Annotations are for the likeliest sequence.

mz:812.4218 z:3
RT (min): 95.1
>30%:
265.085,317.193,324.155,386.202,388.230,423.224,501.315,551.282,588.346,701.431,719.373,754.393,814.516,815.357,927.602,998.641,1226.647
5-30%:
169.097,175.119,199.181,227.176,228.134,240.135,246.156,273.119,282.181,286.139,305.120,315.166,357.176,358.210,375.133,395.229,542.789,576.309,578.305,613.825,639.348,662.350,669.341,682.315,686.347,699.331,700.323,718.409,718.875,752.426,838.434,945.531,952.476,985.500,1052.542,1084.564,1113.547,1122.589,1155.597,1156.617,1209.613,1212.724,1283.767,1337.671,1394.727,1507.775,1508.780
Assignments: 199.18 -> a2, 227.18 -> b2, 265.09 -> y2, 375.13 -> y3-18, 815.36 -> y7, 838.43 -> b8, 985.50 -> b9, 1084.56 -> b10, 1155.60 -> b11, 1209.61 -> y11, 1226.65 -> b12, 1394.73 -> b14
Leading candidate: LIGDPNLDFVAAPALLPPEVQMD
Estimated probability: 0.90
Runners-up: none close
Modified residues: none
Theoretical neutral mass: 2434.2454 Da
Backbone bonds with an ion: 9 of 22
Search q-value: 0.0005
Protein: GTP-binding nuclear protein (PSYICH_LOCUS1538, A0A9P0G8L5)
Protein positions: 166-188
Precursor neutral mass: 2434.244 Da
Specificity: one end was not made by the enzyme
Order not fixed by the main ion series: G3-D8, P13-A14, P17-Q21, M22-D23

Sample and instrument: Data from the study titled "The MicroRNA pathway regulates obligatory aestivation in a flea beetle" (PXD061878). The sample originates from Psylliodes chrysocephalus. The proteins were cleaved with trypsin. For these measurements the instrument was Q Exactive and fragmentation was done by HCD.